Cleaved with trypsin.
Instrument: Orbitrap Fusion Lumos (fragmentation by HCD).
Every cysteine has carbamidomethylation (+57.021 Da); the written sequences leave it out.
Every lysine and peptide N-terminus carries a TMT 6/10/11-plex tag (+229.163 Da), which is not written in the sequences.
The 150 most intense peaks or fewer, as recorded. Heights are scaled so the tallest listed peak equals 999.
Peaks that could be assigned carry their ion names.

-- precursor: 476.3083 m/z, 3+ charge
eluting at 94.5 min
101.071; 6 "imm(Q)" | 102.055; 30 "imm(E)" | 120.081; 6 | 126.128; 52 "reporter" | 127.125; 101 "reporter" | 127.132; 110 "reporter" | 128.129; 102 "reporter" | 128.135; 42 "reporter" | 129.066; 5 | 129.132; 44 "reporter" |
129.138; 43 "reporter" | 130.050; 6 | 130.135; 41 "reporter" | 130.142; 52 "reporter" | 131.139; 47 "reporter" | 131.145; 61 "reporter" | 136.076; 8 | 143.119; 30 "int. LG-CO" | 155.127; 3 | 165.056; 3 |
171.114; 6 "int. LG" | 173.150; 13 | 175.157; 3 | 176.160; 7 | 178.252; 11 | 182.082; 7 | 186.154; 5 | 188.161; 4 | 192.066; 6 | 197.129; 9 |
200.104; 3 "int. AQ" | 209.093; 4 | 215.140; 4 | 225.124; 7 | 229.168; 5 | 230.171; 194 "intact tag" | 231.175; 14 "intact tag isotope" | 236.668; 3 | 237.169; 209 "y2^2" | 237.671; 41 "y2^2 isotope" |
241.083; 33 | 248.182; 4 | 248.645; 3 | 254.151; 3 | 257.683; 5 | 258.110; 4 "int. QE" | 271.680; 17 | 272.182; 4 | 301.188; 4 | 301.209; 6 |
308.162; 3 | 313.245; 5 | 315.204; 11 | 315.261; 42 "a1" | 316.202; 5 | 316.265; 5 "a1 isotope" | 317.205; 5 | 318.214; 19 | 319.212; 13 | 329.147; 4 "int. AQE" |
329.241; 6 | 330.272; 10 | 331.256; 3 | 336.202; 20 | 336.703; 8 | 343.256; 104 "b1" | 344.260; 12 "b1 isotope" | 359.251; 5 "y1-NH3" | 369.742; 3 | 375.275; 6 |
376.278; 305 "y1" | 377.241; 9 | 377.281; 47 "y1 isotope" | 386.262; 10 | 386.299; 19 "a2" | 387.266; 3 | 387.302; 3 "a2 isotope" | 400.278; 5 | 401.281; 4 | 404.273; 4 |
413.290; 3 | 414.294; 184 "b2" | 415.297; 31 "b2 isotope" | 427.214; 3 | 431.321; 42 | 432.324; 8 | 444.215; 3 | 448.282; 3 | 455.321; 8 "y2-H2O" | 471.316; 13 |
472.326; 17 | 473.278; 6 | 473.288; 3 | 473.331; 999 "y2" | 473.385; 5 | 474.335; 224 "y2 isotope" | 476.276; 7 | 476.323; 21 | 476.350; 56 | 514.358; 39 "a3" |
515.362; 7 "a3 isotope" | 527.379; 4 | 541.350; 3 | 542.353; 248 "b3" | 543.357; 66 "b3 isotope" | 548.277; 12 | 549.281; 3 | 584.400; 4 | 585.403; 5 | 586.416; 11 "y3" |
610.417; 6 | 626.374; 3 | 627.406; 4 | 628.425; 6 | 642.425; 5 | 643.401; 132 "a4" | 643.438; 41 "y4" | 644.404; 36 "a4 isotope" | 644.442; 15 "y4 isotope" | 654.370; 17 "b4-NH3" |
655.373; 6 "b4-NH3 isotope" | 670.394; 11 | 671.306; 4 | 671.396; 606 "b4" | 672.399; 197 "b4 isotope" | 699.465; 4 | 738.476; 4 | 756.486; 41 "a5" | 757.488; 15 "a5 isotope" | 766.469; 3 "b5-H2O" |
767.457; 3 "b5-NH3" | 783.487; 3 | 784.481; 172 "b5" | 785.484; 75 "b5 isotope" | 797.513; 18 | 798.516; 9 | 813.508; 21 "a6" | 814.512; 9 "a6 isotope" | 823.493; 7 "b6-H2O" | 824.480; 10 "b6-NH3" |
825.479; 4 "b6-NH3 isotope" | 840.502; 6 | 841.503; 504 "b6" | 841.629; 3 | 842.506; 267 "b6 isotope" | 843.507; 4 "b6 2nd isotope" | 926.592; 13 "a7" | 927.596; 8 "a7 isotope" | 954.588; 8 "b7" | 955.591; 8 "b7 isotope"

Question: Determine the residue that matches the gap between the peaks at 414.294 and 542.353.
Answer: Gap of 128.059 observed, consistent with residue mass 128.059 for glutamine (Q).

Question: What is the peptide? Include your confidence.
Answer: LAQELGIPK
How sure: firm, 99%
Competing matches: n/a

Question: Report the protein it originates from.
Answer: Cobyrinic acid ac-diamide synthase (Dhaf_2799, B8FXA4), residues 177 to 185.